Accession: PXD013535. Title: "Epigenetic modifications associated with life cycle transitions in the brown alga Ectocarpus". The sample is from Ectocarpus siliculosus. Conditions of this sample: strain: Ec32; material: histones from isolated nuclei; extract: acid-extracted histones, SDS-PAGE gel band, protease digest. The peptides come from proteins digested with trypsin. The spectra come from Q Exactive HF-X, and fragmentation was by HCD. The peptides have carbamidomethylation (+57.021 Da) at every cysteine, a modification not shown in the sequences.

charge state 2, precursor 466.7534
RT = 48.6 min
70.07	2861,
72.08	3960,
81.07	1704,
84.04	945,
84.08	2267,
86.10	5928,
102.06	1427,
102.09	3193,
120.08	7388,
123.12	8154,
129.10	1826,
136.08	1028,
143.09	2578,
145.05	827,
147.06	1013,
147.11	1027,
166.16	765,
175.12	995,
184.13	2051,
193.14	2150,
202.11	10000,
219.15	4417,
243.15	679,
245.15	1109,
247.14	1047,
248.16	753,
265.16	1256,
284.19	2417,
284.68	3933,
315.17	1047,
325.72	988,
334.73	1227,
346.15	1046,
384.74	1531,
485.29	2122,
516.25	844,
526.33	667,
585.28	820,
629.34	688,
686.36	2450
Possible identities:
- VFGPAQWK, 90%
Share of listed intensity explained: 33%
From protein: Eukaryotic translation initiation factor 3 subunit M (Esi_0073_0140, D7G6E6)
Species: Ectocarpus siliculosus
Neutral mass: 931.492 Da
Order not fixed by the main ion series: V1-F2, P4-W7
Ion assignments: 147.11 [y1], 629.34 [y5], 315.17 [y5++], 686.36 [y6], 247.14 [b2], 129.10 [y1-H2O], 219.15 [a2], 70.07 [imm. P], 72.08 [imm. V], 84.04 [imm. Q-NH3], 84.08 [imm. K-NH3], 120.08 [imm. F]